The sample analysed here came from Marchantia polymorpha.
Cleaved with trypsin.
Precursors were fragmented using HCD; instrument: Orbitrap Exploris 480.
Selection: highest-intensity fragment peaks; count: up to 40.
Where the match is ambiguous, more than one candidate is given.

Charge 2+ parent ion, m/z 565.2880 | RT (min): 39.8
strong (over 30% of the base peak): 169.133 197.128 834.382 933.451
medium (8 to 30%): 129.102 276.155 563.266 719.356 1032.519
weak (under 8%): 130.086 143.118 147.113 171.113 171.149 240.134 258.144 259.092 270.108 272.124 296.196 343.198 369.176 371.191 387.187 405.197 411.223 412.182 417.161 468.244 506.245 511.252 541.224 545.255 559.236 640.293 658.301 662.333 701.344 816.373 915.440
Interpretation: PVVDGVGTEEK (0.99)
Modified residues: none
Elemental formula: C48H80N12O19
Mass error: -4.3 ppm
Cleavages seen: 10 of 10
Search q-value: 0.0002
Neutral mass: 1128.561 Da
Cleavage: one end was not made by the enzyme
Order not shown by the fragments: none
Annotation:
147.113,y1
276.155,y2
405.197,y3
506.245,y4
563.266,y5
662.333,y6
719.356,y7
834.382,y8
933.451,y9
1032.519,y10
197.128,b2
296.196,b3
411.223,b4
468.244,b5
129.102,y1-H2O
130.086,y1-NH3
258.144,y2-H2O
387.187,y3-H2O
545.255,y5-H2O
701.344,y7-H2O
816.373,y8-H2O
915.440,y9-H2O
169.133,a2
259.092,int(EE)
272.124,int(VDG)
371.191,int(VVDG)
417.161,int(GTEE)